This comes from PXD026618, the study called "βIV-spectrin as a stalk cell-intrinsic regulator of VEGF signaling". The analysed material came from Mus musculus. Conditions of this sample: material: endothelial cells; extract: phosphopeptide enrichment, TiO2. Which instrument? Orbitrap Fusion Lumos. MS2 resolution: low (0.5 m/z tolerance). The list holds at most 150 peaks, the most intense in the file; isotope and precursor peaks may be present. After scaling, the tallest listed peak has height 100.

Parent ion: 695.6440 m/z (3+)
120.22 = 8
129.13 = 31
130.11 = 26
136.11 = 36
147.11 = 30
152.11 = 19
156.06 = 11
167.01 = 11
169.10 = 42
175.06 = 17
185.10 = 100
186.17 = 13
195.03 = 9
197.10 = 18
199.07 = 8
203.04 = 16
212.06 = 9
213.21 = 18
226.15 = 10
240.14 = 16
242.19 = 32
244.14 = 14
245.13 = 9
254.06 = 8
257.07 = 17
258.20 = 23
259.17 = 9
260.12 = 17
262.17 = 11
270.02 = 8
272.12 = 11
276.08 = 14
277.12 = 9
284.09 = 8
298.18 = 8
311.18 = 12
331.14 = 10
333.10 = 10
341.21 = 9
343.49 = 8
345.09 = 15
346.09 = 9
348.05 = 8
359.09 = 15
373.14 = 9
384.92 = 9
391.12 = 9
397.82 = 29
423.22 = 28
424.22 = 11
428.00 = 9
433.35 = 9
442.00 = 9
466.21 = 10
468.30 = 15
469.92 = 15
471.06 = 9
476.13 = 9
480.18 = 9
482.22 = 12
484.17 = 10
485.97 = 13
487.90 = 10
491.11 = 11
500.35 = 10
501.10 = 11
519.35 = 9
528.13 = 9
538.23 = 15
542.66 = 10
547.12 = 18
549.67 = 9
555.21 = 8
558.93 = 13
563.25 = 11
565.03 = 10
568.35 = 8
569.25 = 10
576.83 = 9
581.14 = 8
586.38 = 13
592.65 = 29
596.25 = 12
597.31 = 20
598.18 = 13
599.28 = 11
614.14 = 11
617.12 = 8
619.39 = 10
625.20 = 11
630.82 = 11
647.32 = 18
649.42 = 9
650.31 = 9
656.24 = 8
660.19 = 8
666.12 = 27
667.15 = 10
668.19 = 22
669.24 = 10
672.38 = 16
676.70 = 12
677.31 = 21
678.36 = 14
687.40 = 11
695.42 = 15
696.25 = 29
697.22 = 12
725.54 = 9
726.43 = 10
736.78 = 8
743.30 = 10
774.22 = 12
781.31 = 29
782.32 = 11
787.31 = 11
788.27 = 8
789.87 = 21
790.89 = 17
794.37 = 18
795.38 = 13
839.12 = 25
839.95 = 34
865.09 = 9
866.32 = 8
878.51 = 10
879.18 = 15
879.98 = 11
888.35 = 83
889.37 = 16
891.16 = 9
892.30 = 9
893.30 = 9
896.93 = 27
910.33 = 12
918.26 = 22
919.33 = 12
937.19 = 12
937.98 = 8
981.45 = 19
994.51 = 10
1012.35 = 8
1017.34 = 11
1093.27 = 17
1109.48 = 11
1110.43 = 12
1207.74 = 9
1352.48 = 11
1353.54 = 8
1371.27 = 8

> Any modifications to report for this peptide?
Yes. Modification(s): phosphorylation on S8.

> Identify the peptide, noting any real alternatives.
LVPVERNS(ph)EAEDQDFEK
Conf.: 99%

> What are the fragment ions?
imm(F) 120.22
y1-18 129.13
y1 147.11
a2 185.10
b2 213.21
y2 276.08
b6^2+ 348.05
y3 423.22
y3 M+1 424.22
y4 538.23
b13-98^2+ or y12-98^2+ 725.54
y6 781.31
y6 M+1 782.32
y14^2+ 888.35
y7-17 893.30
y7 910.33
y8 981.45
y9 1110.43